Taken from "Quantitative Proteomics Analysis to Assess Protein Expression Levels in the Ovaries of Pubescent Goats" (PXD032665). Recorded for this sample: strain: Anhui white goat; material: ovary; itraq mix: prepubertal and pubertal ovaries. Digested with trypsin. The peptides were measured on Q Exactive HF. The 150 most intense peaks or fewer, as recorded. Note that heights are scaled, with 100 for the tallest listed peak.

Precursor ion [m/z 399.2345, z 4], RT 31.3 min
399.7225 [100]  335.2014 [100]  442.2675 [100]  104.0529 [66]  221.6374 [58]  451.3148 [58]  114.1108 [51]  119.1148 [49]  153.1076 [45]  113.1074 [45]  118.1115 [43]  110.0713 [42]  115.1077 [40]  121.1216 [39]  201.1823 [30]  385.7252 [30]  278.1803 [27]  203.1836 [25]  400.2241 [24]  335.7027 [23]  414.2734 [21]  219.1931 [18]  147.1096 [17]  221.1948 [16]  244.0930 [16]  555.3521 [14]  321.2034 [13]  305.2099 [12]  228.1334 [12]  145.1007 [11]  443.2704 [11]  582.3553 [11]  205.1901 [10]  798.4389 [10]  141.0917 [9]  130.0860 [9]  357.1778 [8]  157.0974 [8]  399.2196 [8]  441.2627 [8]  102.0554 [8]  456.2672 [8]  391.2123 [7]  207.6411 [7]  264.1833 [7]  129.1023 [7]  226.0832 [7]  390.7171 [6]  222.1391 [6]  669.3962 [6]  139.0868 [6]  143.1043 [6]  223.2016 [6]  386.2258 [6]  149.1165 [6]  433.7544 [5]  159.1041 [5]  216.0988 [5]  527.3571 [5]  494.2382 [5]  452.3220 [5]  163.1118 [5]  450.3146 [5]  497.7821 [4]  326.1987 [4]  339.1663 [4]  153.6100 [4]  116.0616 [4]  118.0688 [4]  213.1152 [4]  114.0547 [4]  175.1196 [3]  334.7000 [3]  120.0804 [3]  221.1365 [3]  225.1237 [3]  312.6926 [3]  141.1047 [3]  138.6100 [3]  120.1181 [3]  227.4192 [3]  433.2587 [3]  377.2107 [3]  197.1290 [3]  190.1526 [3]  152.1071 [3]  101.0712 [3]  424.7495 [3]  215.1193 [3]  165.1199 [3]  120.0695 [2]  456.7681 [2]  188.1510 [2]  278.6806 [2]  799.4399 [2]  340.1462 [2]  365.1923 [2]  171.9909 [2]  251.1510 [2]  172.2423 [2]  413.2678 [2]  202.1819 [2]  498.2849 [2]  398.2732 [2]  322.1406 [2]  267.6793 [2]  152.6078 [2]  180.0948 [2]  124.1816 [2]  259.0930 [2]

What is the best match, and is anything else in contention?
  (+304.21)-HINELTMK(+304.21)	high, 99%

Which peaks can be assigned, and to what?
451.3148 is y(1)+; 582.3553 is y(2)+; 442.2675 is b(1)+; 221.6374 is b(1)++; 555.3521 is b(2)+; 278.1803 is b(2)++; 669.3962 is b(3)+; 335.2014 is b(3)++; 798.4389 is b(4)+; 456.2672 is b(5)++; 326.1987 is b(3)-H2O++; 390.7171 is b(4)-H2O++; 391.2123 is b(4)-NH3++; 497.7821 is b(6)-H2O++; 414.2734 is a(1)+; 527.3571 is a(2)+; 216.0988 is int(NE-CO); 226.0832 is int(NE-H2O); 228.1334 is int(IN); 244.0930 is int(NE); 339.1663 is int(INE-H2O); 357.1778 is int(INE); 102.0554 is imm(E); 104.0529 is imm(M); 110.0713 is imm(H); 305.2099 is whole tag; 113.1074 is tag reporter; 114.1108 is tag reporter; 115.1077 is tag reporter; 118.1115 is tag reporter; 119.1148 is tag reporter; 120.1181 is tag reporter; 121.1216 is tag reporter; 222.1391 is b(1)++ 13C; 278.6806 is b(2)++ 13C; 335.7027 is b(3)++ 13C; 443.2704 is b(1)+ 13C; 452.3220 is y(1)+ 13C; 456.7681 is b(5)++ 13C; 498.2849 is b(6)-H2O++ 13C; 799.4399 is b(4)+ 13C

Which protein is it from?
TBC1 domain family member 17 (TBC1D17, A0A452FEL4), residues 688 to 695 (other genes whose proteins hold it: 2).

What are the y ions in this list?
y1 and y2.